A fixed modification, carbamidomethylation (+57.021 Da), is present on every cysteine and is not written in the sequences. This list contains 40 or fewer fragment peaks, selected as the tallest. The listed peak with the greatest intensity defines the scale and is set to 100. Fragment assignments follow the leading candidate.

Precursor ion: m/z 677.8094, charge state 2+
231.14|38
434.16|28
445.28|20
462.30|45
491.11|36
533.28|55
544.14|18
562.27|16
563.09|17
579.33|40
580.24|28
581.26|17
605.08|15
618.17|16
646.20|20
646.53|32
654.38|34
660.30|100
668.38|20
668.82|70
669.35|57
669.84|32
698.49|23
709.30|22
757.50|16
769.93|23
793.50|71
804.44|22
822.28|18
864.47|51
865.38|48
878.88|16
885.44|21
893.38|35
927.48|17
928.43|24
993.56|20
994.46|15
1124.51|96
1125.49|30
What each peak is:
| m/z | ion |
|---|---|
| 231.14 | b2 |
| 445.28 | y4-NH3 |
| 462.30 | y4 |
| 491.11 | b4 |
| 533.28 | y5 |
| 544.14 | b5-H2O |
| 562.27 | b5 |
| 563.09 | y10^2+ |
| 646.53 | y6 |
| 668.82 | parent-H2O^2+ |
| 709.30 | b6 |
| 793.50 | y7 |
| 804.44 | b7-H2O |
| 822.28 | b7 |
| 864.47 | y8 |
| 893.38 | b8 |
| 993.56 | y9 |
| 994.46 | y9 M+1 |
| 1124.51 | y10 |
| 1125.49 | y10 M+1 |
Proposed sequence: TEMEAFLADEAK, probability 99%
Modified residues: none; Calculated monoisotopic mass: 1353.6122 Da; Mass error: -5.9 ppm; Bonds covered: 7 of 11; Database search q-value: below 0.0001; Protein: Peptidase M3A/M3B catalytic domain-containing protein (AB1Y20_004983, A0AB34J586); Species: Prymnesium parvum; Precursor neutral mass: 1353.604 Da; Stretches of unproven order: T1-E2, D9-K12

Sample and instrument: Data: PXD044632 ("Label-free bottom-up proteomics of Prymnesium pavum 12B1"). Sample source (organism): Prymnesium parvum. Sample conditions: strain: 12B1; material: lyophilized cell pellet; extract: tryptic peptides (urea/SDS lysate). Cleavage enzyme: trypsin. These are CID spectra acquired on Orbitrap Fusion. Expect fragment mass errors of up to 0.5 m/z.